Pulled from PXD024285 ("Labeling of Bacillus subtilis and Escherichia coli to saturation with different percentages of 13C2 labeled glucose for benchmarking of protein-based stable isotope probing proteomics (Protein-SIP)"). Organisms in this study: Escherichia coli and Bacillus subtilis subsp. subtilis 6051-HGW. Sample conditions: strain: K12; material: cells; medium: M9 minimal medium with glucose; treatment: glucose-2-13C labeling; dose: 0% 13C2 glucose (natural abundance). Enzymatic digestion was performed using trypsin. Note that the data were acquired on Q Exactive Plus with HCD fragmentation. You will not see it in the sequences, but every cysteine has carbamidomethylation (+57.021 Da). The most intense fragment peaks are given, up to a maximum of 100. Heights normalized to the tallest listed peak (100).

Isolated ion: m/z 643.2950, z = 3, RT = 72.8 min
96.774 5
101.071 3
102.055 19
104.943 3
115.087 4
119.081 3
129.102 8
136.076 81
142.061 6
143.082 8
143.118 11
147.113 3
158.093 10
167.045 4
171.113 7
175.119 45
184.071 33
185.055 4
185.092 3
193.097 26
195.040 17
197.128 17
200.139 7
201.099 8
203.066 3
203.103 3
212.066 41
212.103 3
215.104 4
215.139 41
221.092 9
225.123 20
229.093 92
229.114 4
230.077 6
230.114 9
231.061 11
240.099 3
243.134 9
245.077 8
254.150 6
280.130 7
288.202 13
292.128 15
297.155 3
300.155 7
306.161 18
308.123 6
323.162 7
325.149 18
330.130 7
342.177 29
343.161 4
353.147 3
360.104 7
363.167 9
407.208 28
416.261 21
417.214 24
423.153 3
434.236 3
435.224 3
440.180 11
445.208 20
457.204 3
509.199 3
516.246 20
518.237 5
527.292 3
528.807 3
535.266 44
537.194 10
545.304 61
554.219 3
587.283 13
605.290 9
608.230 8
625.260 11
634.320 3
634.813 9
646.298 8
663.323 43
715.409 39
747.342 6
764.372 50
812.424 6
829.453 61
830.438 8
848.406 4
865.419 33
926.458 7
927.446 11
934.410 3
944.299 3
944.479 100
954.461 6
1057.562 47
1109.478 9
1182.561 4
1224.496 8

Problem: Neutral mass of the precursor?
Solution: 1926.863 Da [(m/z − 1.00728) × 3].

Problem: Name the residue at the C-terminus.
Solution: That is arginine (R).

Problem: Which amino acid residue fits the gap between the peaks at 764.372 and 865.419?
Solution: The step is 101.047; threonine (T) has residue mass 101.048 and matches it.

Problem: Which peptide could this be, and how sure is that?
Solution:
  ELGYAAVDDETTQQTMR: 0.99

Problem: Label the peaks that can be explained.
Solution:
175.119  y1
306.161  y2
407.208  y3
535.266  y4
663.323  y5
764.372  y6
865.419  y7
1109.478  y9
1224.496  y10
243.134  b2
300.155  b3
605.290  b6
934.410  b9
158.093  y1-NH3
518.237  y4-NH3
646.298  y5-NH3
323.162  y5-H2O^2+
747.342  y6-NH3
848.406  y7-NH3
225.123  b2-H2O
445.208  b4-H2O
516.246  b5-H2O
587.283  b6-H2O
102.055  a1
215.139  a2
292.128  int(GYA)
330.130  int(VDD)
360.104  int(DDE)
363.167  int(GYAA)
101.071  Q immonium
136.076  Y immonium
Looks chimeric with: NNLDNAVEQLR (2+, m/z 643.33): b2 229.093, y2 288.202, b3 342.177, y3 416.261, b4 457.204, y4 545.304, y6 715.409, y7 829.453, y8 944.479, y9 1057.562